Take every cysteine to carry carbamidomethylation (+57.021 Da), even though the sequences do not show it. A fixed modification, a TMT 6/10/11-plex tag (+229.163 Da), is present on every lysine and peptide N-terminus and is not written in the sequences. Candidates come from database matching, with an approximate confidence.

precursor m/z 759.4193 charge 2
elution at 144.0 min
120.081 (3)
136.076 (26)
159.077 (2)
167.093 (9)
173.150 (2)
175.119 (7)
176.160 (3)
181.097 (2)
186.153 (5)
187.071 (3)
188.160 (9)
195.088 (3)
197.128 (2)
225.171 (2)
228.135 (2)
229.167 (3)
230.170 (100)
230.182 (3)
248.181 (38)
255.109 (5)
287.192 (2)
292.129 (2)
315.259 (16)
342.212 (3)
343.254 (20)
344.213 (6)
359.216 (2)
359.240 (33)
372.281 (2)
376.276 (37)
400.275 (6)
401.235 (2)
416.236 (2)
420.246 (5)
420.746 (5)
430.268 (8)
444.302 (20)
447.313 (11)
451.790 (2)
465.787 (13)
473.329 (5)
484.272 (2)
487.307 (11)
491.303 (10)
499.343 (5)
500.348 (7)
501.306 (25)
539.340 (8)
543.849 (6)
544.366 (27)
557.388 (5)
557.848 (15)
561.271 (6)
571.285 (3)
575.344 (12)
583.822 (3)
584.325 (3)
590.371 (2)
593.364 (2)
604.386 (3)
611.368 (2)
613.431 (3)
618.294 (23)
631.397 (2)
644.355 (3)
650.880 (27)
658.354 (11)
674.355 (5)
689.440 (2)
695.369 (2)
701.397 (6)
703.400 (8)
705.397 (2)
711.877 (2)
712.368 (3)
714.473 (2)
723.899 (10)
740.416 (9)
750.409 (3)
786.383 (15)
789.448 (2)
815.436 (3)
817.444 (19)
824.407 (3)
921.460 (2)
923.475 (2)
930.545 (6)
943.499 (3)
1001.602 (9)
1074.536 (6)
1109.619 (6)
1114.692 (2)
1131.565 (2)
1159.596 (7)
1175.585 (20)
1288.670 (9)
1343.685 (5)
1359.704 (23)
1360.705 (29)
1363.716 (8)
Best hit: LTMQNLNDRLA
Reliability: 0.70
Close rivals: ITMQNLNDRLA, probability 0.25
Peak annotations, taking the likeliest candidate: tag ion 230.170 | a1 315.259 | y3-NH3 342.212 | b1 343.254 | y3 359.240 | b2 444.302 | y5-NH3 571.285 | b3 575.344 | b9++ 658.354 | y6 701.397 | b4 703.400 | precursor-H2O++ 750.409 | a5 789.448 | y7 815.436 | b5 817.444 | y8 943.499 | y9 1074.536 | b8 1159.596 | y10 1175.585

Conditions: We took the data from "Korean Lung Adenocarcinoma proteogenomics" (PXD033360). Species sampled: Homo sapiens. Experimental condition: material: lung tissue; clinical group: never-smoker lung adenocarcinoma without EGFR or ALK alteration; extract: tryptic peptides, high-pH reversed-phase fraction, global proteome; fraction: 7. The proteins were cleaved with trypsin. Acquisition details: instrument Q Exactive, fragmentation HCD.